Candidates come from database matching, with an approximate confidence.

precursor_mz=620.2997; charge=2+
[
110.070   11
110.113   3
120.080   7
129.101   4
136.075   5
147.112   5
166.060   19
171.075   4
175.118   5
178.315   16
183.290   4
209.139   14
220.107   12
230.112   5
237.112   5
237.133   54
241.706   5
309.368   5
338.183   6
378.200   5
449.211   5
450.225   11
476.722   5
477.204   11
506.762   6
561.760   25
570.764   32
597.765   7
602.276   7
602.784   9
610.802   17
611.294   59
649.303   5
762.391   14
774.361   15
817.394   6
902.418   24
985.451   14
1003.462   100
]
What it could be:
1. VHTQFSAMYR: 55%
2. VHTQFSAM(+15.99)FR: 45%
The fragments do not clearly separate these candidates.
Assignments, assuming the first: 1003.462 [y8]; 611.294 [p-H2O++]; 237.133 [b2]; 570.764 [y9++]; 561.760 [y9-H2O++]; 902.418 [b8]; 774.361 [y6]; 209.139 [a2]; 985.451 [y8-H2O]; 110.070 [Imm-H]; 120.080 [Imm-F]; 338.183 [b3]; 449.211 [b4-NH3]; 175.118 [y1]; 136.075 [Imm-Y]; 230.112 [int. TQ]

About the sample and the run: The study covers Yarrowia lipolytica and Rhodotorula toruloides. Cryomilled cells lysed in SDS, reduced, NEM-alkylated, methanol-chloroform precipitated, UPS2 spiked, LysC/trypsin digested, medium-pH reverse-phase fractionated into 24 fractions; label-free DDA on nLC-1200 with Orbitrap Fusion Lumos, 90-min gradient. Experimental condition: strain: IFO0880; material: cells; method: label-free data-dependent acquisition, Orbitrap Fusion Lumos. Digestion protease: trypsin. Spectra were acquired by HCD fragmentation.